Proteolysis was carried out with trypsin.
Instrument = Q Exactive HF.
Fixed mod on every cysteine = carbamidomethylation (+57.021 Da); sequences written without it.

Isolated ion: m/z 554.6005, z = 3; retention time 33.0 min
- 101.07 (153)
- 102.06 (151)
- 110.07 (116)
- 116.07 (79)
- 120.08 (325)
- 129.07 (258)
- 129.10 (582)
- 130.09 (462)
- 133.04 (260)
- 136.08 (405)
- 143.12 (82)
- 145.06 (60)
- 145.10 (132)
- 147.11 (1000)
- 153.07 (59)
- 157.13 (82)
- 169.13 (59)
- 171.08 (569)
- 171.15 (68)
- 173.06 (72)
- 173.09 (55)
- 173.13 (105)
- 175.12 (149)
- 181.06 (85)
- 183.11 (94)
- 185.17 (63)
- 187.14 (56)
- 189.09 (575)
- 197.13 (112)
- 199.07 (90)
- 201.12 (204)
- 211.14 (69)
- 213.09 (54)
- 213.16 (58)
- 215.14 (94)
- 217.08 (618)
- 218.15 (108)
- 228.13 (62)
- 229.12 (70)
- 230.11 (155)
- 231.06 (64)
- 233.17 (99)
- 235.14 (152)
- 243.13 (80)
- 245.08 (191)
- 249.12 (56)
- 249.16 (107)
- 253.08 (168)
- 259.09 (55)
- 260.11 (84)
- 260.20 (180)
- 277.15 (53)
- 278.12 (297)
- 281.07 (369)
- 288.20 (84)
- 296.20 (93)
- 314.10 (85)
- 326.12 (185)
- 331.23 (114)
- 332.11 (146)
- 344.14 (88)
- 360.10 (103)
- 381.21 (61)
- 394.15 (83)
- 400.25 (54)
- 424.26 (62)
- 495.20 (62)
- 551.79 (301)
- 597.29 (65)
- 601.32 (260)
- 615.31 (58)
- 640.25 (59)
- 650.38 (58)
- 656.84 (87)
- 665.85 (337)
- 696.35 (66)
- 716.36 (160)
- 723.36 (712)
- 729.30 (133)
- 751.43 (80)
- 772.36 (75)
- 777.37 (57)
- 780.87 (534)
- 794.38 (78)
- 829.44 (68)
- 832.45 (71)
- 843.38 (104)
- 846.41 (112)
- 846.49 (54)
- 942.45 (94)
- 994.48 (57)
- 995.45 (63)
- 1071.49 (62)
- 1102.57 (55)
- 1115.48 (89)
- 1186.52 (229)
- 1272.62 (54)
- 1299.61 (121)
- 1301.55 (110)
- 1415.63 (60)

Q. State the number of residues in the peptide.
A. A total of 14 residues.

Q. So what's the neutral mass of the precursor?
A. 1660.780 Da, from (m/z − 1.00728) × 3.

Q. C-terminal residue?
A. Residue: lysine (K).

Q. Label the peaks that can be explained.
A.
mz,ion
147.11,y1 +K
260.20,y2 +I
331.23,y3 +A
1102.57,y9
551.79,y9++
601.32,y10++ +V
665.85,y11++ +E
723.36,y12++ +D
780.87,y13++ +D
217.08,b2 +TD
332.11,b3 +D
129.10,y1-H2O
130.09,y1-NH3
656.84,y11-H2O++
772.36,y13-NH3++
199.07,b2-H2O
314.10,b3-H2O
189.09,a2
344.14,int DEV
360.10,int DDE
102.06,Imm-E

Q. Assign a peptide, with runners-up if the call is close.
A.
#1 TDDEVVEREEEAIK | high, 99%

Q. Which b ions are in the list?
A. b2 and b3.

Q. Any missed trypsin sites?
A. 1, namely after R8.

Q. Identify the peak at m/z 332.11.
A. The identity of the m/z 332.11 peak is b3: the first 3 residues (TDD), charge 1+.

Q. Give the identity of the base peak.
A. m/z 147.11 = y1; the last residue (K), charge 1+.